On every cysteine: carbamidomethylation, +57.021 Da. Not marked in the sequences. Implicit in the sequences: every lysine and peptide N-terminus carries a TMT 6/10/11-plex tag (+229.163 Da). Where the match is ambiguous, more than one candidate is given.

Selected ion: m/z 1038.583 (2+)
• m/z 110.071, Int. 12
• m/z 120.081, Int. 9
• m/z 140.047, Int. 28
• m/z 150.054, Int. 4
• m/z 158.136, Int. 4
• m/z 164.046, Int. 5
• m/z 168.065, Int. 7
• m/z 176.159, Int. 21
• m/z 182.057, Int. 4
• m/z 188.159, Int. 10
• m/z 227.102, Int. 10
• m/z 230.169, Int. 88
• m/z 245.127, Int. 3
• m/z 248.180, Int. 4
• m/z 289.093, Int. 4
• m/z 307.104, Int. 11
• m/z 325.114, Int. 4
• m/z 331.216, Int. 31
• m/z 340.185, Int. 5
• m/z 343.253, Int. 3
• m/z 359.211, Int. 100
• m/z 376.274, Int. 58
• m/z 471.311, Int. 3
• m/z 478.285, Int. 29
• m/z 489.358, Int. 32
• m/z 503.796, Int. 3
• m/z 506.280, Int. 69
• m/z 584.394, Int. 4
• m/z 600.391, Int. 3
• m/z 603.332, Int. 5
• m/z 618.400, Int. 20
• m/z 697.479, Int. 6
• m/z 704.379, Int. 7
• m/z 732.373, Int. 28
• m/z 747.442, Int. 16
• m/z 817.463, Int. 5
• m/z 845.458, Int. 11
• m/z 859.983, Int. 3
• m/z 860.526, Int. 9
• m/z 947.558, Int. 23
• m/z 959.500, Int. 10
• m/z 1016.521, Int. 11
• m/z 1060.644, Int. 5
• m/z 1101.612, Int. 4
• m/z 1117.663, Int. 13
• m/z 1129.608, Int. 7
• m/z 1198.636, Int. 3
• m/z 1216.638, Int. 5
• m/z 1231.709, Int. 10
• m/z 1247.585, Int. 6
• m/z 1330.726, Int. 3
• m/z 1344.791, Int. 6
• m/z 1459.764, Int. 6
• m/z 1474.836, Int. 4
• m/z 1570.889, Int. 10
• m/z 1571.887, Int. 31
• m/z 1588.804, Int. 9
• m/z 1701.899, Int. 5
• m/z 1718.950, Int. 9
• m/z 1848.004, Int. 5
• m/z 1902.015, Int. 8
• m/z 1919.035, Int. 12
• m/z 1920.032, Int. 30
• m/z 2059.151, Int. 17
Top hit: EFPELNGLSLEELK
Posterior probability: 99%
Alternatives: none found
Mods: only the fixed ones
Formula: C89[13C]8H156N18[15N]2O29
Matched intensity: 69%
Bond coverage: 13 of 13
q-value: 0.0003
Protein: VPS37 C-terminal domain-containing protein (NEMVEDRAFT_v1g247474, A7SUF4)
Taxon: Nematostella vectensis
Order taken from the database: none
Labelled peaks: 359.211 -> b1; 230.169 -> intact tag; 506.280 -> b2; 376.274 -> y1; 489.358 -> y2; 331.216 -> a1; 478.285 -> a2; 732.373 -> b4; 947.558 -> y6; 618.400 -> y3; 747.442 -> y4; 1117.663 -> y8; 845.458 -> b5; 1016.521 -> b7; 227.102 -> PE internal; 959.500 -> b6; 1570.889 -> y12; 1231.709 -> y9; 120.081 -> F immonium; 860.526 -> y5; 704.379 -> a4; 1129.608 -> b8; 1344.791 -> y10; 603.332 -> b3; 1060.644 -> y7; 340.185 -> PEL internal; 817.463 -> a5; 1216.638 -> b9; 1101.612 -> a8; 1198.636 -> b9-H2O; 600.391 -> y3-H2O; 245.127 -> FP internal

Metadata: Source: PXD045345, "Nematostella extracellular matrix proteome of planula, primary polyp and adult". The sample was sourced from Nematostella vectensis. Conditions of this sample: material: decellularized mesoglea (extracellular matrix). Digestion of the proteins employed trypsin. What were the spectra measured on? Q Exactive.